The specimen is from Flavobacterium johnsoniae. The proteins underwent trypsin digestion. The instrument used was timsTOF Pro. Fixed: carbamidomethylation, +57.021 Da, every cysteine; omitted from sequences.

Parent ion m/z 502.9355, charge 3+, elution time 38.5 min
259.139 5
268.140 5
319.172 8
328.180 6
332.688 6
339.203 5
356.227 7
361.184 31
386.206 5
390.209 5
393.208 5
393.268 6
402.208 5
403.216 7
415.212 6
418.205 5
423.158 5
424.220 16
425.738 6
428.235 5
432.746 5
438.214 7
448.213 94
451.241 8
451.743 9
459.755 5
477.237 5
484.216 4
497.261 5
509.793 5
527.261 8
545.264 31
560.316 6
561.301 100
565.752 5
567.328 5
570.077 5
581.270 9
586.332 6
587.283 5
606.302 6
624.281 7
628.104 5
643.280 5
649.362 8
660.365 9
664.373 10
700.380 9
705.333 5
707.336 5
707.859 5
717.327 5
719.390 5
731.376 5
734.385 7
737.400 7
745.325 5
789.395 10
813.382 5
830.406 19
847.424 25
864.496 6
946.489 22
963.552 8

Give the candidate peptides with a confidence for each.
IKNFTNEVISGER
Assignment confidence: 0.99

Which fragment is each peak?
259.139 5 ?
268.140 5 ?
319.172 8 ?
328.180 6 ?
332.688 6 ?
339.203 5 b3-17
356.227 7 b3
361.184 31 y3
386.206 5 y7-18^2
390.209 5 internal KNF
393.208 5 ?
393.268 6 ?
402.208 5 ?
403.216 7 ?
415.212 6 b7-18^2
418.205 5 ?
423.158 5 ?
424.220 16 b7^2
425.738 6 ?
428.235 5 ?
432.746 5 ?
438.214 7 ?
448.213 94 y4
451.241 8 ?
451.743 9 ?
459.755 5 ?
477.237 5 ?
484.216 4 ?
497.261 5 precursor-17^3
509.793 5 ?
527.261 8 ?
545.264 31 ?
560.316 6 ?
561.301 100 y5
565.752 5 ?
567.328 5 ?
570.077 5 ?
581.270 9 ?
586.332 6 b5-18
587.283 5 ?
606.302 6 ?
624.281 7 ?
628.104 5 ?
643.280 5 ?
649.362 8 ?
660.365 9 y6
664.373 10 ?
700.380 9 b6-18
705.333 5 ?
707.336 5 ?
707.859 5 ?
717.327 5 ?
719.390 5 ?
731.376 5 ?
734.385 7 ?
737.400 7 ?
745.325 5 ?
789.395 10 y7
813.382 5 ?
830.406 19 b7-17
847.424 25 b7
864.496 6 ?
946.489 22 b8
963.552 8 ?

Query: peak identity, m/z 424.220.
Peak at m/z 424.220, assigned b7^2: the first 7 residues (IKNFTNE), charge 2+.

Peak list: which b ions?
b3, b7 and b8.